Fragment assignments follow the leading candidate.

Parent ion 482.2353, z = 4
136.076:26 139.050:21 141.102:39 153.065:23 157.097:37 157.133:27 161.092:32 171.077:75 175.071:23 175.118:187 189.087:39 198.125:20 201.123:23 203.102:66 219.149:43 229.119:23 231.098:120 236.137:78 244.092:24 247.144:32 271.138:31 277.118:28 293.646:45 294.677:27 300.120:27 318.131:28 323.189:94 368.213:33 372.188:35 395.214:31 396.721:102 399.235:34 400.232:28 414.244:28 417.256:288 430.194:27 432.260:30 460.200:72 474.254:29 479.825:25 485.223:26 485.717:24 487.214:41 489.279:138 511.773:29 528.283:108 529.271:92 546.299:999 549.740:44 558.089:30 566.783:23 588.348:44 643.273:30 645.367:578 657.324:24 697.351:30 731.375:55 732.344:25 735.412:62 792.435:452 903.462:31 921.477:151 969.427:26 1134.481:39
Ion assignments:
* 175.118 = y1 +R
* 417.256 = y2 +K(gg)
* 546.299 = y3 +E
* 645.367 = y4 +V
* 323.189 = y4++
* 792.435 = y5 +F
* 396.721 = y5++
* 921.477 = y6 +E
* 157.097 = b2 +VG
* 399.235 = b3 +K(gg)
* 528.283 = b4 +E
* 1134.481 = b10
* 400.232 = y2-NH3
* 529.271 = y3-NH3
* 903.462 = y6-H2O
* 161.092 = int(ST-CO)
* 171.077 = int(ST-H2O)
* 175.071 = int(SS)
* 189.087 = int(ST)
* 201.123 = int(VE-CO)
* 203.102 = int(TE-CO)
* 219.149 = int(FV-CO)
* 229.119 = int(VE)
* 231.098 = int(TE)
* 247.144 = int(FV)
* 277.118 = int(EF)
* 300.120 = int(STE-H2O)
* 318.131 = int(STE)
* 372.188 = int(K(gg)E)
* 487.214 = int(K(gg)ED)
Top hit: VGK(gg)EDSSSTEFVEK(gg)R
Confidence in the match: 90%
Modifications: a diglycine remnant of ubiquitin on K3 and a diglycine remnant of ubiquitin on K14
Molecular formula: C79H128N24O32
Theoretical neutral mass: 1924.9126 Da
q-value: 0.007
Protein match: Sorting nexin-2 (Snx2, Q9CWK8)
Neutral mass: 1924.912 Da
Order not shown by the fragments: V1-G2, D5-T9

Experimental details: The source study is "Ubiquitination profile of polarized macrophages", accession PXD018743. Source species: Mus musculus. The sample: material: macrophages; treatment: vehicle (PBS); extract: K-ε-GG ubiquitin remnant peptide enrichment. The peptides come from proteins digested with trypsin. MS/MS on Q Exactive, fragmentation by HCD.